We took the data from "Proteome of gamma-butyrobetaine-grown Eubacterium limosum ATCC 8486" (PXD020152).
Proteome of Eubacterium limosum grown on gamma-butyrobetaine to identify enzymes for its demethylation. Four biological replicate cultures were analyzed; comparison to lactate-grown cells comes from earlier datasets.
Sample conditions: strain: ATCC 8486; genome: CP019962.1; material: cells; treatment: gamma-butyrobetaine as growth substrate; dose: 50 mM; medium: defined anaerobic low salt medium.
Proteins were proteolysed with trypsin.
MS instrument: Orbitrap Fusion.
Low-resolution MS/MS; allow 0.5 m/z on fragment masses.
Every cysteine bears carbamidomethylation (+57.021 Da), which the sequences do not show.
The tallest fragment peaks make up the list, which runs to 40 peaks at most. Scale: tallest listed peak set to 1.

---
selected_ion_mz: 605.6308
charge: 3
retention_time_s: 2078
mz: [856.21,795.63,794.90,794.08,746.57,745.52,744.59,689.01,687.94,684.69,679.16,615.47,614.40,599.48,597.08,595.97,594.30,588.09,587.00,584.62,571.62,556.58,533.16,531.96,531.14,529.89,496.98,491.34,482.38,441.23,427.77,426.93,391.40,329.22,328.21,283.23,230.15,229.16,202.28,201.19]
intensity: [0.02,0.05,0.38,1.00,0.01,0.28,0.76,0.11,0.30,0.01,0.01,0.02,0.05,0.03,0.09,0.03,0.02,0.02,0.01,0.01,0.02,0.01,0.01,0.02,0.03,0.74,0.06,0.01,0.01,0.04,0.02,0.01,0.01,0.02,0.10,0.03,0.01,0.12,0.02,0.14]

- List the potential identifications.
  #1 DIVIM(ox)DMEAGIEHLGR: very high, 98%

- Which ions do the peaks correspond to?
  614.40 is y11^2 | 687.94 is y12^2 | 744.59 is y13^2 | 794.08 is y14^2 | 529.89 is y14^3 | 229.16 is b2 | 441.23 is b4 | 588.09 is b5 | 201.19 is a2

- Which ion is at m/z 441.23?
  Ion b4 is the peak at m/z 441.23: the first 4 residues (DIVI), charge 1+.

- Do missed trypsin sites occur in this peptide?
  No.

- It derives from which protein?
  Carbon monoxide dehydrogenase (B2M23_08405, A0AAC9W347), residues 137 to 152.